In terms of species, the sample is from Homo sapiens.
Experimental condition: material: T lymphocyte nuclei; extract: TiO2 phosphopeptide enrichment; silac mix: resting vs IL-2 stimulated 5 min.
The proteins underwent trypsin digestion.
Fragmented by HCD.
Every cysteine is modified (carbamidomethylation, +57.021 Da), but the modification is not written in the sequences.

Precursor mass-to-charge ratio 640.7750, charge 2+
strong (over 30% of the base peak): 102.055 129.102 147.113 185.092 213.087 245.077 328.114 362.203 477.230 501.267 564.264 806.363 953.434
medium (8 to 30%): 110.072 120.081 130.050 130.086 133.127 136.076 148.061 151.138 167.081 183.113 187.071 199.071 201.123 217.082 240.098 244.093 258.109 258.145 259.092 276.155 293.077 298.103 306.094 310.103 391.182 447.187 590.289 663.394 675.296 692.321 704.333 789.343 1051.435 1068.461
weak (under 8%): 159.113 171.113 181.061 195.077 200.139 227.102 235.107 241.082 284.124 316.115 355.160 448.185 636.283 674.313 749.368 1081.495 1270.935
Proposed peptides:
1. DPDFNQSN[Deamidated]GGTK: very strong
PTMs: deamidation on N8 | Molecular formula: C52H77N15O23 | Theoretical neutral mass: 1279.5317 Da | Matched intensity: 54% | Backbone bonds with an ion: 8 of 11 | Residues the ladder does not order: D1-P2, G9-T11
Fragment ions:
immonium F	120.081
y1-H2O+	129.102
y1-NH3+	130.086
y1+	147.113
a2+	185.092
b2-H2O+	195.077
b2+	213.087
b3-H2O+	310.103
b3+	328.114
y4+	362.203
y5+	477.230
y6+	564.264
y7-H2O+	674.313
y7-NH3+	675.296
y7+	692.321
y8-NH3+	789.343
y8+	806.363
y9+	953.434
y10-NH3+	1051.435
y10+	1068.461